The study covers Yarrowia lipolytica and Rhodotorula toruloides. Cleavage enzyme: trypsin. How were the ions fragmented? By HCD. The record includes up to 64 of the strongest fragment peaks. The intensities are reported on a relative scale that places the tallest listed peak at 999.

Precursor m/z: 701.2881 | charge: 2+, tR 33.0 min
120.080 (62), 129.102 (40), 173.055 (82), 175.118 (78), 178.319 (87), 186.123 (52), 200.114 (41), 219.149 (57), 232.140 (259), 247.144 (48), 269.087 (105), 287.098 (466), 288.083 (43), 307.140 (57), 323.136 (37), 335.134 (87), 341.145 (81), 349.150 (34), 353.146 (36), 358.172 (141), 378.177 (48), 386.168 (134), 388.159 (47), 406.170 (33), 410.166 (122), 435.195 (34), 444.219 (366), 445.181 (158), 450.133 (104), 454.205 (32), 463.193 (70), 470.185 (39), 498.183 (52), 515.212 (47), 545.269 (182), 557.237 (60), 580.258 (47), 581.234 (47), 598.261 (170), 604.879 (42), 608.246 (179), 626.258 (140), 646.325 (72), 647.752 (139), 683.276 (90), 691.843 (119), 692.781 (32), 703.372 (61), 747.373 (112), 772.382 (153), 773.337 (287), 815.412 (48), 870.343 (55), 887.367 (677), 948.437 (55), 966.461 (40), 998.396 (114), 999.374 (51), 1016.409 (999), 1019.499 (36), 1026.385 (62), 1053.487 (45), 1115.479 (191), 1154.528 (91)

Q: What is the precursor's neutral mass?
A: It comes to 1400.562 Da, via (m/z − 1.00728) × 2.

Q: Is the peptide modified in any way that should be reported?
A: Yes. On the peptide: N-ethylmaleimide on C7.

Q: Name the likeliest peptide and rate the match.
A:
* DGNVENC(nem)TPDGR	0.99

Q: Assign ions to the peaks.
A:
- b2, 173.055
- y1, 175.118
- y2, 232.140
- b3-H2O, 269.087
- b3, 287.098
- a4, 358.172
- b4, 386.168
- y4, 444.219
- b5-NH3, 498.183
- b5, 515.212
- y5, 545.269
- parent-NH3^2+, 692.781
- y7-NH3, 870.343
- y7, 887.367
- y8-H2O, 998.396
- y8-NH3, 999.374
- y8, 1016.409
- y9, 1115.479